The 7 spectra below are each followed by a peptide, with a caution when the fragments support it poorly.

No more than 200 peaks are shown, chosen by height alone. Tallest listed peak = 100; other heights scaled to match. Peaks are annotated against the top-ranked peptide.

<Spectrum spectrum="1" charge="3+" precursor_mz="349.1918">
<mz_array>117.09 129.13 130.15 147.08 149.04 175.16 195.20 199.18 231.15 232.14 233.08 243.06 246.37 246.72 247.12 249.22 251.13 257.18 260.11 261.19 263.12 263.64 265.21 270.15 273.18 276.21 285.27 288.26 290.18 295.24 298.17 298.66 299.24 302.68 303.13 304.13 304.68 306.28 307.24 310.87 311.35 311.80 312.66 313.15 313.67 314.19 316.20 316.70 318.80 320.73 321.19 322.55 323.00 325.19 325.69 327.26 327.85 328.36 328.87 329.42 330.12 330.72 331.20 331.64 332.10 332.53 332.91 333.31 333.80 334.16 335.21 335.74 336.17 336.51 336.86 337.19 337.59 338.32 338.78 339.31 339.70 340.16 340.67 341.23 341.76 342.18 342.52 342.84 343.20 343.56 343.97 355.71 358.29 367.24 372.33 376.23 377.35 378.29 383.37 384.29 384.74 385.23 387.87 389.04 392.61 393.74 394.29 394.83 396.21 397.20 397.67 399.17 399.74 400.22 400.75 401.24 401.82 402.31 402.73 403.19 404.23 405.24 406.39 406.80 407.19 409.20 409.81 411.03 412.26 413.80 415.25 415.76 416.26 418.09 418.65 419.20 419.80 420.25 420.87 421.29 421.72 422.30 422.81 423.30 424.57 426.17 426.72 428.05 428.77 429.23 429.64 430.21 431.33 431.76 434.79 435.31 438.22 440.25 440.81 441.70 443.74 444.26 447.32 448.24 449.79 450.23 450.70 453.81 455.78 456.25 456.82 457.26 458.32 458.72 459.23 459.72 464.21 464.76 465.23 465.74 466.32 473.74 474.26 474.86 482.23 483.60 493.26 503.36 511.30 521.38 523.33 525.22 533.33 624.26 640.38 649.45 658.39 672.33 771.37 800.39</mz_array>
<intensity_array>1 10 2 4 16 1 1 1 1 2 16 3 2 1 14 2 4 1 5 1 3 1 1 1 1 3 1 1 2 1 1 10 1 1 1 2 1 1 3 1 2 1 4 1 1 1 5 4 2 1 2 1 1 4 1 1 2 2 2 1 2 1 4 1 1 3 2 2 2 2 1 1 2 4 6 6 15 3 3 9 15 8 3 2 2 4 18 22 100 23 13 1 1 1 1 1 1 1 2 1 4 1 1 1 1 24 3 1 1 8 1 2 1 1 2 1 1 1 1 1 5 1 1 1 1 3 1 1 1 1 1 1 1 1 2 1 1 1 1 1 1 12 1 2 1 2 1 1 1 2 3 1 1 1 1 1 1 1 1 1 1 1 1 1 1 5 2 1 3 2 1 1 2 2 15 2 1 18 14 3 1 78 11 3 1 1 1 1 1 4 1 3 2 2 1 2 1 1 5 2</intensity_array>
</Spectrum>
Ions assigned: 325.19 [y5²⁺]; 393.74 [y6²⁺ +H]; 473.74 [y7²⁺ +C[Carbamidomethyl]]; 260.11 [b2 +VC[Carbamidomethyl]]; 525.22 [b4 +HQ]; 263.12 [b4²⁺]; 312.66 [b5²⁺ +V]; 771.37 [b6 +F]; 450.23 [b7²⁺ +K]; 405.24 [y3-NH3]; 385.23 [y6-NH3²⁺]; 465.23 [y7-NH3²⁺]; 304.13 [b5-NH3²⁺]; 343.20 [parent-H2O³⁺]; 426.17 [internal-C[Carbamidomethyl]HQ]; 313.15 [b5²⁺ isotope]; 465.74 [y7-NH3²⁺ isotope]
Candidates:
* VC[Carbamidomethyl]HQVFKK (high)
Elemental formula: C47H76N14O11S; Matched intensity: 33%; Backbone bonds with an ion: 7 of 7; Neutral mass: 1044.554 Da

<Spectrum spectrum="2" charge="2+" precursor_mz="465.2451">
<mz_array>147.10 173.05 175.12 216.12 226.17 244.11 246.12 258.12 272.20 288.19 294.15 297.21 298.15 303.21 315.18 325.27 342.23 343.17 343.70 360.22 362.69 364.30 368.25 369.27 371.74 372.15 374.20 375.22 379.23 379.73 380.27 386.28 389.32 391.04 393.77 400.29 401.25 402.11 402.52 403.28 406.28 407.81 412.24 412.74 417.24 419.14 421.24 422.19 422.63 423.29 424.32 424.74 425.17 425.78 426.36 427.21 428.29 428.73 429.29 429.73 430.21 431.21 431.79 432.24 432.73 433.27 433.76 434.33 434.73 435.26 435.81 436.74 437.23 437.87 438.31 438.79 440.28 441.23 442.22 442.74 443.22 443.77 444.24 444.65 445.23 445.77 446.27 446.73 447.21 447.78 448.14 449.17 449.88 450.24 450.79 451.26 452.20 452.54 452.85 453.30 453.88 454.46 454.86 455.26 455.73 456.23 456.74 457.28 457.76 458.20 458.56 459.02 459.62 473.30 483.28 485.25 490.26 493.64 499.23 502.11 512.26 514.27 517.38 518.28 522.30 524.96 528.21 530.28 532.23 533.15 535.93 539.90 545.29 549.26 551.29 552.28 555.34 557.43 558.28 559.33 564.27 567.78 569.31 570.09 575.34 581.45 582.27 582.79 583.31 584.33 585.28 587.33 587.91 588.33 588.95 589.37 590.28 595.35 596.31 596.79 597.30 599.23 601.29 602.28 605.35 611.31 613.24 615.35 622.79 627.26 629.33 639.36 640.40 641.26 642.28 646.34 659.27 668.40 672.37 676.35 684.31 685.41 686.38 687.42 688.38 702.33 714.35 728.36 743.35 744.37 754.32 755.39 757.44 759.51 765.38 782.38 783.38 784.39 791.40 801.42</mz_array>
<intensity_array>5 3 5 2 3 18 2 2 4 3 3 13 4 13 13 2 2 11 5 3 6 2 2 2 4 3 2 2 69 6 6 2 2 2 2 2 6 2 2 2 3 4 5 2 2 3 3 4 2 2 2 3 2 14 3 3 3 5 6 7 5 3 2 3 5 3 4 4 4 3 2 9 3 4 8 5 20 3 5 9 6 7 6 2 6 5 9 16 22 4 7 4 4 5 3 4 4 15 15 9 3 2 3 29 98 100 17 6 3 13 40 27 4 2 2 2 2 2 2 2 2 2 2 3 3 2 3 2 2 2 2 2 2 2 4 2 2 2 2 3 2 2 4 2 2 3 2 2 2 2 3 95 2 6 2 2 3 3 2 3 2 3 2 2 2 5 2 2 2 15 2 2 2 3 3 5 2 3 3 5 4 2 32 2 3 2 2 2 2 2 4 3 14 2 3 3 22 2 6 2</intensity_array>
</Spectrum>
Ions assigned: 303.21 [y3 +GVK]; 440.28 [y4 +H]; 587.33 [y5 +F]; 686.38 [y6 +V]; 343.70 [y6²⁺]; 757.44 [y7 +A]; 379.23 [y7²⁺]; 436.74 [y8²⁺ +D]; 343.17 [b4]; 627.26 [b6 +FH]; 684.31 [b7 +G]; 783.38 [b8 +V]; 765.38 [b8-H2O]; 755.39 [a8]; 456.23 [parent-H2O²⁺]; 441.23 [internal-VFHG]; 379.73 [y7²⁺ isotope]; 437.23 [y8²⁺ isotope]; 456.74 [parent-H2O²⁺ isotope]; 588.33 [y5 isotope]
Candidates:
* GDAVFHGVK (high)
Elemental formula: C42H64N12O12; Matched intensity: 35%; Backbone bonds with an ion: 8 of 8; Neutral mass: 928.476 Da

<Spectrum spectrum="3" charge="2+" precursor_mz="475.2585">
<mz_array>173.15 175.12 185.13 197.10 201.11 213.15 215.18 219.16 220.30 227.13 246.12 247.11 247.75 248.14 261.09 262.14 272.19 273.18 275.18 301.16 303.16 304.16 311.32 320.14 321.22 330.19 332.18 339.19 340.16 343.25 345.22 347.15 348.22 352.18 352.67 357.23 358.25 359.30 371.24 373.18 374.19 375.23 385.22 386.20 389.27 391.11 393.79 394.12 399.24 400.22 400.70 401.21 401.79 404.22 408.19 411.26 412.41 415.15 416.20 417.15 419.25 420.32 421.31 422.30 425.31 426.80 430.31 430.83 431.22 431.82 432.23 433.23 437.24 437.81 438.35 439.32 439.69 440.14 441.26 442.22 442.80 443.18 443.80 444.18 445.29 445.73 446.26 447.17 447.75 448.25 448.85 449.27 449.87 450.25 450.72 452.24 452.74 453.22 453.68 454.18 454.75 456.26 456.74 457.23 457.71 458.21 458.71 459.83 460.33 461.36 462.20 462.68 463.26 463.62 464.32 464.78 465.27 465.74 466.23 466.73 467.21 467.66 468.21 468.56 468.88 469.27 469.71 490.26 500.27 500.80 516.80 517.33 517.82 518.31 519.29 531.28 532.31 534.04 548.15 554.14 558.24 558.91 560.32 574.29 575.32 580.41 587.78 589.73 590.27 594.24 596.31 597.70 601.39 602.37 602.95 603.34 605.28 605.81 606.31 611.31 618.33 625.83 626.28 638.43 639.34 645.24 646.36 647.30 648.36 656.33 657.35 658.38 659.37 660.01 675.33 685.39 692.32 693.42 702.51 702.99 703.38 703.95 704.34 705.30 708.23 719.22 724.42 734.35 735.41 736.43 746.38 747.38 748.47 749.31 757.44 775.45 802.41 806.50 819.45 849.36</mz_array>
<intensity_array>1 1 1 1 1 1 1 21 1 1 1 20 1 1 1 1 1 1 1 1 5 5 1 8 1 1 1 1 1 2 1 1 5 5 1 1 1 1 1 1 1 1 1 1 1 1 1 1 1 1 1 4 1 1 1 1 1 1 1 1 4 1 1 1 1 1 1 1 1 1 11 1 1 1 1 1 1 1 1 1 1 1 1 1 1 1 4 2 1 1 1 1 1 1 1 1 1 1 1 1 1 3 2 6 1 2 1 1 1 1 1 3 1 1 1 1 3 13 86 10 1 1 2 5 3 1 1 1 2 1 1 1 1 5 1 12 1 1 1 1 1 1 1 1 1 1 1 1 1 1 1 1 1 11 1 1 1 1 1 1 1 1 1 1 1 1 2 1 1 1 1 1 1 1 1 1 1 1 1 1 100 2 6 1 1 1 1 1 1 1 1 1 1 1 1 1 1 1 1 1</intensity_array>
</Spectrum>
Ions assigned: 175.12 [y1 +R]; 432.23 [y3 +QE]; 531.28 [y4 +V]; 703.38 [y6 +TA]; 352.18 [y6²⁺]; 518.31 [b5]; 646.36 [b6 +Q]; 330.19 [b3-H2O]; 401.21 [b4-H2O]; 500.27 [b5-H2O]; 400.22 [internal-TAVQ]; 433.23 [y3 isotope]
Candidates:
* FVTAVQER (high)
Elemental formula: C42H68N12O13; Matched intensity: 31%; Backbone bonds with an ion: 5 of 7; Neutral mass: 948.502 Da

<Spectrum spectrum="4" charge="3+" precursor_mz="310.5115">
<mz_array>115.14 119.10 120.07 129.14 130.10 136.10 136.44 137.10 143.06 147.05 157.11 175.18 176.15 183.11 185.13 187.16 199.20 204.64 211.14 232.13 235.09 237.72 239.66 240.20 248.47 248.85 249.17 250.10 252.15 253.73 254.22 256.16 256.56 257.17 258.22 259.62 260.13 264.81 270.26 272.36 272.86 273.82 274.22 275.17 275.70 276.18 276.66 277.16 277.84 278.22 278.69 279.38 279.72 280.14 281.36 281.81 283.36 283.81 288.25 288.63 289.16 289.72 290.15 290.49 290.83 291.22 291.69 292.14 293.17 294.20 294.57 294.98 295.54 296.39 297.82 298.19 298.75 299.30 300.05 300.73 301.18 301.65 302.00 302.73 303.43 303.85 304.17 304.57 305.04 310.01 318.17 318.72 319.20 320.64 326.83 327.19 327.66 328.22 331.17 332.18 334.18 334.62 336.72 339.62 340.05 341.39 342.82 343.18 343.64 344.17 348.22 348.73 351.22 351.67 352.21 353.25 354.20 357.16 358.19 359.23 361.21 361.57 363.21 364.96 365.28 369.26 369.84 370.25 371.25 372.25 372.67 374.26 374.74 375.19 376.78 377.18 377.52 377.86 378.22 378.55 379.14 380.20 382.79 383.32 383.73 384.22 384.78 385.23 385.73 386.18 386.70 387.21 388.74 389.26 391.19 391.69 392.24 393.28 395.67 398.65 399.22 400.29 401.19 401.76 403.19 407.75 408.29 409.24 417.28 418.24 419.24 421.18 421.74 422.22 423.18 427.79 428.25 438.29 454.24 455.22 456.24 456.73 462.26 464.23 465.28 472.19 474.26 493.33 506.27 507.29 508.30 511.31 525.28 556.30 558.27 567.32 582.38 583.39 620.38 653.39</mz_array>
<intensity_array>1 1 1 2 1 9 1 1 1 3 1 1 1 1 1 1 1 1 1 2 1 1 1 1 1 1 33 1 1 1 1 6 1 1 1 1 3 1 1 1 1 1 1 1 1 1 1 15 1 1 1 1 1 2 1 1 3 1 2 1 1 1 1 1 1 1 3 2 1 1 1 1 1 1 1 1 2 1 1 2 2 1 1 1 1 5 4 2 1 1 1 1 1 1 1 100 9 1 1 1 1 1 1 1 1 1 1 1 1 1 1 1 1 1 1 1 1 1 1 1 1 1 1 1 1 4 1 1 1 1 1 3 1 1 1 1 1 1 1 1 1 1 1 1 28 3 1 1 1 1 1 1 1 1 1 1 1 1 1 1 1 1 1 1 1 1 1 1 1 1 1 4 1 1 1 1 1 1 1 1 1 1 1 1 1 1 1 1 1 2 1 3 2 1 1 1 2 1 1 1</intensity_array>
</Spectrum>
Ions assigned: none made
Candidates: no peptide assigned
Neutral mass: 928.513 Da

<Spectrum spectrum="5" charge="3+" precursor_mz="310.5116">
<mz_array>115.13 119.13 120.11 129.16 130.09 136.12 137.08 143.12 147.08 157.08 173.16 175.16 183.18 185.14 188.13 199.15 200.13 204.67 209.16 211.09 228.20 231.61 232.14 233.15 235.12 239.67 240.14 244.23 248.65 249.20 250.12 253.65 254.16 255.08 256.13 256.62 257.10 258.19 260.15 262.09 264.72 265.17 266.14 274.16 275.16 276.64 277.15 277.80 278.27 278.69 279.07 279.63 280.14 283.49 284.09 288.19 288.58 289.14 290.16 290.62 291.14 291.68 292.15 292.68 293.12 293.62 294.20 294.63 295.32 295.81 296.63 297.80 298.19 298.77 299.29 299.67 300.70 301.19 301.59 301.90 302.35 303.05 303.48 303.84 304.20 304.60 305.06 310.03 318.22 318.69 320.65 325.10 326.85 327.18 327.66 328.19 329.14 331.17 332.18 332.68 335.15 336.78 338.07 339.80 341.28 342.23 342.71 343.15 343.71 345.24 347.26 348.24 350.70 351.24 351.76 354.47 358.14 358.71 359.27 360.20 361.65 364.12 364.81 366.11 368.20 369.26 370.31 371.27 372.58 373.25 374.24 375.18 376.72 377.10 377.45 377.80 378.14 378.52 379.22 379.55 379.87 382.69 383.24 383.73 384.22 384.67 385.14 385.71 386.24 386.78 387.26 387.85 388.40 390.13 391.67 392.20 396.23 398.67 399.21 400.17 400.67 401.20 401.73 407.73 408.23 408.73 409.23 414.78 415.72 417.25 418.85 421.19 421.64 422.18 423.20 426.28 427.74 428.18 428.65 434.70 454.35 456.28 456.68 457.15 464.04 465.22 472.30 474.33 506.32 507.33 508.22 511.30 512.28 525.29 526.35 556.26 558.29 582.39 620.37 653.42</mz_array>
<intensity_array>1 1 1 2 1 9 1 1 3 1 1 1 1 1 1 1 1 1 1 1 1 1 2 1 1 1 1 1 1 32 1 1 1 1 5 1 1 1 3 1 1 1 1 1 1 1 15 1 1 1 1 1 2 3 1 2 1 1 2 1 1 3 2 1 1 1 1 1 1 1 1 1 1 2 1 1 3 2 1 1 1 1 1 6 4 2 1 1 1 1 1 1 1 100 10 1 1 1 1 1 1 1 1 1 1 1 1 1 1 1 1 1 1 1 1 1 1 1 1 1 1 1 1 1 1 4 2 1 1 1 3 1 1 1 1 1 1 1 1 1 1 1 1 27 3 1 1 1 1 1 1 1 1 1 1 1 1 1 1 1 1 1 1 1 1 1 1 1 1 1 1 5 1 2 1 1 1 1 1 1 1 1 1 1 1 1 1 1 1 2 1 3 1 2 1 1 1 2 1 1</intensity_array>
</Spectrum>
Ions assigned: 374.24 [y3 +VQK]; 511.30 [y4 +H]; 291.68 [y5²⁺ +A]; 383.73 [y7²⁺ +IA]; 277.15 [b2 +YI]; 328.19 [b6²⁺]; 392.20 [b7²⁺ +Q]; 318.69 [y6-NH3²⁺]
Candidates:
* YIAAHVQK (medium)
Neutral mass: 928.513 Da

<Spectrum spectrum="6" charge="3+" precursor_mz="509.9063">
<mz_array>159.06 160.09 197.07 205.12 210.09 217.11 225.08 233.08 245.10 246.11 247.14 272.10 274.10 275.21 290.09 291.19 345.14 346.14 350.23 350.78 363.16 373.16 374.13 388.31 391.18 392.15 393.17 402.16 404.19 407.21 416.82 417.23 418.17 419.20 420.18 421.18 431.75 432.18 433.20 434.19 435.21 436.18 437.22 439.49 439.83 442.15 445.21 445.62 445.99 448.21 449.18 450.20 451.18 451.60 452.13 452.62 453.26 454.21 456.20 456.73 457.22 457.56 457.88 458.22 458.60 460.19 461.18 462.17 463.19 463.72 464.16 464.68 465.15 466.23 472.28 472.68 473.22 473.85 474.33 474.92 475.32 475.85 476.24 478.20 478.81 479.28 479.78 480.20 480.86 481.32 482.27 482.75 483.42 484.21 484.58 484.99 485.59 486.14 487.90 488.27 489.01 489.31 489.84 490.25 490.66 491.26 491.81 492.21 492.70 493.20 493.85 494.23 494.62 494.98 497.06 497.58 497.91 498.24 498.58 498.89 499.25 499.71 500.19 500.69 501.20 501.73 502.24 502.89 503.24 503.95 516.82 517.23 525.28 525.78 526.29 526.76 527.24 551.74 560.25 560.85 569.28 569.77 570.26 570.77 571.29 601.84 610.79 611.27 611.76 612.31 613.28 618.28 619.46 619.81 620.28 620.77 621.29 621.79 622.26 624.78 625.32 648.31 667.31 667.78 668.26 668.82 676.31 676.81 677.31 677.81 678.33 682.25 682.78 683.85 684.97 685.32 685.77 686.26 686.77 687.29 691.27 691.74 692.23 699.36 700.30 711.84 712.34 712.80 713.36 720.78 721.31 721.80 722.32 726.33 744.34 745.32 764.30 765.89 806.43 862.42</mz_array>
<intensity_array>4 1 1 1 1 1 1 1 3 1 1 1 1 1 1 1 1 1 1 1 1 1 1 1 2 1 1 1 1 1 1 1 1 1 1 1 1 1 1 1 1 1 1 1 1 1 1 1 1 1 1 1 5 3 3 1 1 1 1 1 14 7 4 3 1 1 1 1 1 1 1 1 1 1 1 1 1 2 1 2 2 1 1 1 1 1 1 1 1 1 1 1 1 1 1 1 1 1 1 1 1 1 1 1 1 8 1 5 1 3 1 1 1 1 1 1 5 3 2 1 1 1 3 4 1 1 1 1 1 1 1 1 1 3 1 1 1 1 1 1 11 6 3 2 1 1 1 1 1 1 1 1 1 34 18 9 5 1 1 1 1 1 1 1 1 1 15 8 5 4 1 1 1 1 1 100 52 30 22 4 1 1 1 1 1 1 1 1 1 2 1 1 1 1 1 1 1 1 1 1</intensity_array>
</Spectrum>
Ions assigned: 699.36 [y6]; 862.42 [y7 +Y]; 525.78 [y9²⁺ +ST]; 569.28 [y10²⁺ +S]; 619.81 [y11²⁺ +T]; 685.32 [y12²⁺ +M]; 457.22 [y12³⁺]; 478.20 [b5]; 560.25 [y10-H2O²⁺]; 610.79 [y11-H2O²⁺]; 611.27 [y11-NH3²⁺]; 676.31 [y12-H2O²⁺]; 711.84 [y13-H2O²⁺]; 272.10 [b3-H2O]; 373.16 [b4-H2O]; 460.19 [b5-H2O]; 618.28 [b12-H2O²⁺]; 682.78 [b13-NH3²⁺]; 450.20 [a5]; 457.56 [y12³⁺ isotope]; 526.29 [y9²⁺ isotope]; 611.76 [y11-NH3²⁺ isotope]; 676.81 [y12-H2O²⁺ isotope]; 677.31 [y12-H2O²⁺ 2nd isotope]; 677.81 [y12-H2O²⁺ 3rd isotope]; 712.34 [y13-H2O²⁺ isotope]
Candidates:
* SAMTSSTYSSHLQK (medium)
Neutral mass: 1526.697 Da

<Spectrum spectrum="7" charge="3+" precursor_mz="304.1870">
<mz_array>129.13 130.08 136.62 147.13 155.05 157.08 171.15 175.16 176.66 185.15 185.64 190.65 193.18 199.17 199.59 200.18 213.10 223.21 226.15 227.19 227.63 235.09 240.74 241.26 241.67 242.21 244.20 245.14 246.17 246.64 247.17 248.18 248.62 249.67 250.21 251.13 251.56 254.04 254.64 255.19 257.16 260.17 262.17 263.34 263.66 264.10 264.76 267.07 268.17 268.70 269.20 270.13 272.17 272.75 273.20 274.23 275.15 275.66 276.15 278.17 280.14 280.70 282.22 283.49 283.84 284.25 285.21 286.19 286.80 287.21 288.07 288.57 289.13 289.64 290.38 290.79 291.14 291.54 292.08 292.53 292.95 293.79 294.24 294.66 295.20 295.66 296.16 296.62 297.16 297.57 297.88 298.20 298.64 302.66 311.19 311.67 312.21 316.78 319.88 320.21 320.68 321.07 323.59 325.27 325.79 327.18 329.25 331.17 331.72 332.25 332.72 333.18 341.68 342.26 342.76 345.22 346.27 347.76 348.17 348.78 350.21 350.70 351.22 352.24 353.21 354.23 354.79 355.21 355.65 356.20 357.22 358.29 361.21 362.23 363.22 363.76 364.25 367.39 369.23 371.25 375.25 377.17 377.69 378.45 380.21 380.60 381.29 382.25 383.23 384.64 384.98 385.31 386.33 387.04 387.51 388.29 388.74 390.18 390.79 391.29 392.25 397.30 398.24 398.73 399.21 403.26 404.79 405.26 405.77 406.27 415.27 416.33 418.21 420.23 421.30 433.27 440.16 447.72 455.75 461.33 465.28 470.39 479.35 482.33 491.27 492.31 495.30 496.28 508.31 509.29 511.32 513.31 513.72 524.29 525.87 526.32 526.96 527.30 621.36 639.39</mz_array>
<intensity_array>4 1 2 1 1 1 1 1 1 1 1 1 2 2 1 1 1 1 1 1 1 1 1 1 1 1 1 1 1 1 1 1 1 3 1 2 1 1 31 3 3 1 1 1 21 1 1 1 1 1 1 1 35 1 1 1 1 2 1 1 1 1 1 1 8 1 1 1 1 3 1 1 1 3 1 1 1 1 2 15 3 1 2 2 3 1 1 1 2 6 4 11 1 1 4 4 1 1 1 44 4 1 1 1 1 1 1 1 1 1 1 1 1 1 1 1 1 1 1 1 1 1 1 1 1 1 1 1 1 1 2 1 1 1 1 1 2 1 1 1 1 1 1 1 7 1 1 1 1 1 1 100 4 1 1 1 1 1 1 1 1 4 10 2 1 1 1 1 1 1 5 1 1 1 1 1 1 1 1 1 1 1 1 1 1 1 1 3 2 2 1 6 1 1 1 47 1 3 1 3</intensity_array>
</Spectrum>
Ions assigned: 272.17 [y2 +PR]; 513.31 [y4 +QL]; 257.16 [y4²⁺]; 356.20 [y6²⁺ +PT]; 398.24 [b4]; 526.32 [b5 +Q]; 263.66 [b5²⁺]; 639.39 [b6 +L]; 496.28 [y4-NH3]; 383.23 [y7-NH3²⁺]; 509.29 [b5-NH3]; 254.64 [b5-H2O²⁺]; 621.36 [b6-H2O]; 311.19 [b6-H2O²⁺]; 311.67 [b6-NH3²⁺]
Candidates:
* KAPTQLPR (very low)
Neutral mass: 909.539 Da

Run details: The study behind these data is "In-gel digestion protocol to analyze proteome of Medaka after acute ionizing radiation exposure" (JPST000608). Adult wild-type Medaka were either sham-exposed or acutely exposed to 0.5 Gy of caesium-137 gamma radiation, then dissected 24 h later into carcasses, organs and intestines. Tissue proteomes were compared by SDS-PAGE lane fractionation, in-gel tryptic digestion and LC-MS/MS to find radiation-responsive proteins. Cleavage enzyme: trypsin.